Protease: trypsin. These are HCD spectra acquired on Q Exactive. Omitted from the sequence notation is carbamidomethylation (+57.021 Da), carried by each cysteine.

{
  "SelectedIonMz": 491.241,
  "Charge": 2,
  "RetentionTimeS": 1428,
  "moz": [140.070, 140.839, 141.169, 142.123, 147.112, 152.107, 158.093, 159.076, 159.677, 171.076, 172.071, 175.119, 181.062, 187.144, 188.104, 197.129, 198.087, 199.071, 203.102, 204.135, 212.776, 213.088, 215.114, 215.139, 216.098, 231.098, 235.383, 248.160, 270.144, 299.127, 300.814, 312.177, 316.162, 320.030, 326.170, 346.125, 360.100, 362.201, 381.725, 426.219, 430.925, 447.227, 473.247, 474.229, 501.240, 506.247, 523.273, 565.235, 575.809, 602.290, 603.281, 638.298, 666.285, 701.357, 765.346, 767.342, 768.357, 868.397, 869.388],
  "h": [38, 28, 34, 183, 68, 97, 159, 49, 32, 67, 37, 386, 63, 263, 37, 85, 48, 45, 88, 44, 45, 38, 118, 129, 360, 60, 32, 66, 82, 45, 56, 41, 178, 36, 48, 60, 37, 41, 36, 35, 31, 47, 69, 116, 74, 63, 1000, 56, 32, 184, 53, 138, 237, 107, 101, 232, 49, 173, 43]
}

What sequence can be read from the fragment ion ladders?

Neutral mass 980.467 Da (precursor m/z 491.241, 2+).

With water plus a proton (19.018) as the starting point, the y ladder from the C-terminus reads:
y1 175.119: +156.101 = R
y2 312.177: +137.058 = H
y3 426.219: +114.042 = N
y4 523.273: +97.054 = P
y5 638.298: +115.025 = D
y6 767.342: +129.044 = E
y7 868.397: +101.055 = T
Final y -> MH+: 113.08 = L/I

Spectrum assigned to LTEDPNHR (calc. 980.468 Da). Caveat: nothing in these steps tells L from I.

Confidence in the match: secure, 99%
What each peak is:
158.093,y1-NH3
175.119,y1
187.144,a2
197.129,b2-H2O
203.102,internal TE-CO
213.088,internal DP
215.139,b2
231.098,internal TE
312.177,y2
326.170,b3-H2O
346.125,internal TED
426.219,y3
506.247,y4-NH3
523.273,y4
638.298,y5
767.342,y6
868.397,y7